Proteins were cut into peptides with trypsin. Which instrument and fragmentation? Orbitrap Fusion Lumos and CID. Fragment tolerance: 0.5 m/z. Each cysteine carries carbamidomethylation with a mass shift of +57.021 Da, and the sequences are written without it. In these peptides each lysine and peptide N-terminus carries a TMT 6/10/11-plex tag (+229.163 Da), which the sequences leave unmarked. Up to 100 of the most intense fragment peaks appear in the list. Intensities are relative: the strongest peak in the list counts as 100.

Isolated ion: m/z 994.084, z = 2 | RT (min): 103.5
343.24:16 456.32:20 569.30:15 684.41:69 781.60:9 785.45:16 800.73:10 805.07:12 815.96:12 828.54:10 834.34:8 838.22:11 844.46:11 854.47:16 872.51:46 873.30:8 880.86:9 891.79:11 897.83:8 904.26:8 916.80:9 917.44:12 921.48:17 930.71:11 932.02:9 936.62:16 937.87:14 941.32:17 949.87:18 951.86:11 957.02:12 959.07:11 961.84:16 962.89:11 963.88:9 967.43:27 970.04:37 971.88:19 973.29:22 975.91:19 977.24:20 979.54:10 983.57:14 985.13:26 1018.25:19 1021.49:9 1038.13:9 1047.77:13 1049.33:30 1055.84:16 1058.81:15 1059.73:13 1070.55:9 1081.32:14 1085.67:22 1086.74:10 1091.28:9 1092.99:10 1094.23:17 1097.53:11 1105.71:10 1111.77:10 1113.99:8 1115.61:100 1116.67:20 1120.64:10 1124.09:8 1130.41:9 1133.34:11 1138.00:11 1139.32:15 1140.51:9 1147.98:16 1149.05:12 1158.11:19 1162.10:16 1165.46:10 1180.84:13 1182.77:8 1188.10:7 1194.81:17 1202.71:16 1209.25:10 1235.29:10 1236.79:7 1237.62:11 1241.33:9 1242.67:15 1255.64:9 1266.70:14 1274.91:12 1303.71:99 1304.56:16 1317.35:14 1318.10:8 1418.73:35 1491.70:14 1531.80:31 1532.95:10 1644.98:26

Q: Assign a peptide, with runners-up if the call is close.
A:
1) LLLDTSPPGGVVLSSFR (prob. 99%)

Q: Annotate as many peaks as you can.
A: y9 (921.48), y11 (1115.61), y12 (1202.71), y13 (1303.71), y14 (1418.73), y15 (1531.80), y16 (1644.98), b1 (343.24), b2 (456.32), b3 (569.30), b4 (684.41), b5 (785.45), b6 (872.51), b6-H2O (854.47), b9-H2O (1105.71), a6 (844.46), parent-H2O(2+) (985.13), y11+i (1116.67), y13+i (1304.56), y15+i (1532.95)

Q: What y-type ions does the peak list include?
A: y9, y11, y12, y13, y14, y15 and y16.

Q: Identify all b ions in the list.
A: b1, b2, b3, b4, b5 and b6.

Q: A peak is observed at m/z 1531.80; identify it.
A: m/z 1531.80 corresponds to y15, i.e. the last 15 residues (LDTSPPGGVVLSSFR), charge 1+.